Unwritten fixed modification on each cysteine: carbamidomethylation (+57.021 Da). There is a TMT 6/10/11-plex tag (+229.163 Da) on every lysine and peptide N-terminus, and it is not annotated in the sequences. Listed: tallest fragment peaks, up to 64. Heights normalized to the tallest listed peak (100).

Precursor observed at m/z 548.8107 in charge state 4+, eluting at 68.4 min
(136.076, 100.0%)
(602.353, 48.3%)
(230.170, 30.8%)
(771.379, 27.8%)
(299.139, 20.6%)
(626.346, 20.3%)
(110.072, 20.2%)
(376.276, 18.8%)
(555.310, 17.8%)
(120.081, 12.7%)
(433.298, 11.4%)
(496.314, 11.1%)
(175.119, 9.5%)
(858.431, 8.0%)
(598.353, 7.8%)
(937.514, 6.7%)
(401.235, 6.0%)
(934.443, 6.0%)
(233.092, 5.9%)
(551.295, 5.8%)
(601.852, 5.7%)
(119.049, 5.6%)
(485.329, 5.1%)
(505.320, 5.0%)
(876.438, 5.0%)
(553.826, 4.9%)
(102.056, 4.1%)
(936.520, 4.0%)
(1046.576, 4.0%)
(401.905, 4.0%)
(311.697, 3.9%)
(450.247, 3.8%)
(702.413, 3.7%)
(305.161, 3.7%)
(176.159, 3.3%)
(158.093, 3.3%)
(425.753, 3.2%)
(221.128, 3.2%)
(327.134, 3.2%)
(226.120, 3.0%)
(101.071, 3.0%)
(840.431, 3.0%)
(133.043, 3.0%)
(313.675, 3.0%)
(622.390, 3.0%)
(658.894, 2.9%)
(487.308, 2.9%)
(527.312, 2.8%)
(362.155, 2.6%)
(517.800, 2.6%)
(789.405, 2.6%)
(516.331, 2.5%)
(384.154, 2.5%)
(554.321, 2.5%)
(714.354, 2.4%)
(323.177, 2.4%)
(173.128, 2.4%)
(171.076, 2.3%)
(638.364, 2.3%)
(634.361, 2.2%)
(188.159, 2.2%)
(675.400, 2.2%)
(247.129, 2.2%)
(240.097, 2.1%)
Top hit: GGGPGAYSIPDKEEK, confident
PTMs: only the fixed ones | Calculated monoisotopic mass: 2191.2093 Da | Explained intensity: 58% | Backbone bonds with an ion: 11 of 14 | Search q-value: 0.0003
Peak labels: Imm-E 102.056, Imm-Y 136.076, int(PGA) 226.120, intact tag 230.170, y(1) 376.276, b(3) 401.235, y(6) 3+ 401.905, y(2)-H2O 487.308, y(4) 2+ 496.314, y(2) 505.320, a(5) 527.312, y(5) 2+ 553.826, b(5) 555.310, a(6) 598.353, y(6) 2+ 602.353, b(6) 626.346, y(3) 634.361, y(7) 2+ 658.894, y(8) 2+ 702.413, b(7) 789.405, b(8)-H2O 858.431, b(8) 876.438

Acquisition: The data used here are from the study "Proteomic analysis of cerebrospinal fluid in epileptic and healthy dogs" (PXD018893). Sample source (organism): Canis lupus familiaris. Cerebrospinal fluid proteomes of healthy dogs, dogs with idiopathic epilepsy with or without antiepileptic medication, and dogs with seizures due to structural brain abnormalities were compared. Individual samples were TMT-labelled and multiplexed with a pooled internal standard. Sample details: material: cerebrospinal fluid. The proteins had been digested by trypsin. The instrument in this experiment was Q Exactive Plus.